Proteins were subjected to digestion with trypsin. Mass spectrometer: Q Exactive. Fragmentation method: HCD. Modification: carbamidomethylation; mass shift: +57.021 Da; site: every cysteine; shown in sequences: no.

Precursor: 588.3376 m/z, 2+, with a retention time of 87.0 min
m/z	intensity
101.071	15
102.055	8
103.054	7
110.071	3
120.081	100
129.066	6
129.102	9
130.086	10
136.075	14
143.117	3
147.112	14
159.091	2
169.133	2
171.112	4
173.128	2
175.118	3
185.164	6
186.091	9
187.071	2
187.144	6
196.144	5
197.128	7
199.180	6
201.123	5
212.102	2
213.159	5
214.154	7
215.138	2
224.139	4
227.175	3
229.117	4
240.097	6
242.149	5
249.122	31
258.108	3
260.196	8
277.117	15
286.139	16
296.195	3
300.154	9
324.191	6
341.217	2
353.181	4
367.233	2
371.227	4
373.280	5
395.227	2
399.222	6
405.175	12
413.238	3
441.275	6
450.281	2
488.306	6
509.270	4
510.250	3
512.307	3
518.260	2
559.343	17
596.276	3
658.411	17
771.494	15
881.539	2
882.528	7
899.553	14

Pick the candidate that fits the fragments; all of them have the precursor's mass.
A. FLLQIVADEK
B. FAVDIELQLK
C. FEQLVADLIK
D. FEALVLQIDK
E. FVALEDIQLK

C

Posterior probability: 99%
Interpreted peaks:
ion	m/z
Imm-F	120.08
a2+	249.12
y6+	658.41
y5+	559.34
internal VAD	286.14
b2+	277.12
Imm-Q	101.07
y7+	771.49
y1+	147.11
y8+	899.55
b3+	405.18
y1-NH3+	130.09
internal ADL	300.15
y1-H2O+	129.10
y2+	260.20
Imm-E	102.06
y8-NH3+	882.53
internal QL-CO	214.15
internal LI-CO	199.18
internal EQ-H2O	240.10
y4+	488.31
internal LVAD	399.22
internal LV-CO	185.16
y8-H2O++	441.28
internal QL	242.15
internal DL-CO	201.12
y3+	373.28
internal LV	213.16
internal VA	171.11
internal DL	229.12
internal EQ	258.11
internal ADLI	413.24
internal VA-CO	143.12
internal LI	227.18
y8-H2O+	881.54
internal AD	187.07
b4+	518.26
internal QLV	341.22
y8++	450.28